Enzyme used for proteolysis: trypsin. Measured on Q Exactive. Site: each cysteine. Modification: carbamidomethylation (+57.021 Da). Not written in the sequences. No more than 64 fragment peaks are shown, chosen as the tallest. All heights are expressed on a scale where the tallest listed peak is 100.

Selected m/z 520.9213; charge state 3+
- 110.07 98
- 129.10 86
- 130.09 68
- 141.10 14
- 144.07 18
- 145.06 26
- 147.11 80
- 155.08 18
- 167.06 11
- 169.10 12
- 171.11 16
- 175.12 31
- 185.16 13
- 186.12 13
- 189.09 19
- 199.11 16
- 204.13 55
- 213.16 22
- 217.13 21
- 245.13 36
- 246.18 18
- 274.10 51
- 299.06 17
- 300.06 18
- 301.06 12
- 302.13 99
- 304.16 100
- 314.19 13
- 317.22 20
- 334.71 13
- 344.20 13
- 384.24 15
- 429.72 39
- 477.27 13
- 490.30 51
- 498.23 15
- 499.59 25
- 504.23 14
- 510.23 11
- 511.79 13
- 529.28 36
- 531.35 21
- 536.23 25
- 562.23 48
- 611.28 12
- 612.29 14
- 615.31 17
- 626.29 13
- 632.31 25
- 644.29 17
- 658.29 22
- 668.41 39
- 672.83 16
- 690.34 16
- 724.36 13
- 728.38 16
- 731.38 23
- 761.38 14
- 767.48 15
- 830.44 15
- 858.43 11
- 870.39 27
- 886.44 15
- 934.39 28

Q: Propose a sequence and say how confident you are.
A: M(+15.99)REELGSDHPFVK
Estimated confidence: 0.99

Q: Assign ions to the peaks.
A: 147.11 y1, 246.18 y2, 490.30 y4, 314.19 y5++, 886.44 y8, 562.23 b4, 934.39 b8, 536.23 b9++, 658.29 b11++, 129.10 y1-H2O, 130.09 y1-NH3, 498.23 b4-CH4SO, 870.39 b8-CH4SO, 499.59 parent-CH4SO+++, 344.20 internal-PFV, 110.07 H immonium
Likely also present: SGEVHTLLGK, charge 2, m/z 520.79; its peaks: 145.06 b2, 204.13 y2, 274.10 b3, 317.22 y3, 510.23 b5, 531.35 y5, 611.28 b6, 668.41 y6, 724.36 b7, 767.48 y7